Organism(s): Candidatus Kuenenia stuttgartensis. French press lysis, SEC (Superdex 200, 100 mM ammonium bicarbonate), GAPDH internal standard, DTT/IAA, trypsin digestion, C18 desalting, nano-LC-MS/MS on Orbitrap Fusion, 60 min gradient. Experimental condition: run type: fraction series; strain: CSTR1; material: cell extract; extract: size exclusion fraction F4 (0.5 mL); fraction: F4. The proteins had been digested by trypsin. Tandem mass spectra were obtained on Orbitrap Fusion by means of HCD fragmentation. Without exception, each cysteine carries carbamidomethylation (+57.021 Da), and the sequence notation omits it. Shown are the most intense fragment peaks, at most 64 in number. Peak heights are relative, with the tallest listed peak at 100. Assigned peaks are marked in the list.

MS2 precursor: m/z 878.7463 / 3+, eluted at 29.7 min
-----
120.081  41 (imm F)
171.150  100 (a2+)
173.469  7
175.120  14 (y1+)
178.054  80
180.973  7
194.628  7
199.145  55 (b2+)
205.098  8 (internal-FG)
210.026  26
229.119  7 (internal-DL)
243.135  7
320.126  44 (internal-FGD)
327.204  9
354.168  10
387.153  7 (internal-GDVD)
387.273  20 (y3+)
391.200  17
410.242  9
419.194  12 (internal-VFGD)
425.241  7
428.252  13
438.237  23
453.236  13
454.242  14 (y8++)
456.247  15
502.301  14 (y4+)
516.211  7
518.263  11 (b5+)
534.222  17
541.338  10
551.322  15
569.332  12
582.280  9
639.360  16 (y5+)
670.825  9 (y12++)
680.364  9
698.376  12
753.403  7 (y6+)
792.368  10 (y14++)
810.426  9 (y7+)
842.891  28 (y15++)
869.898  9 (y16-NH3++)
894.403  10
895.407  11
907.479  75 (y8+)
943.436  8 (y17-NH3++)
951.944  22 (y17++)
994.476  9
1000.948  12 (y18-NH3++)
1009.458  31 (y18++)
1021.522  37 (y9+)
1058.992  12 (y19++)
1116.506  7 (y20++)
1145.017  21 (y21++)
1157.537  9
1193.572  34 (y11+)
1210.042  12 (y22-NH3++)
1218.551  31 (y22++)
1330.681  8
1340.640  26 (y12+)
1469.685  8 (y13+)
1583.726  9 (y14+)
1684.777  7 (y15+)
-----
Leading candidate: VVFGDVDFATNEFGDNPGNHDLVR [near certain]
Modified residues: none | Elemental formula: C116H168N32O39 | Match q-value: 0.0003 | Observed mass: 2633.217 Da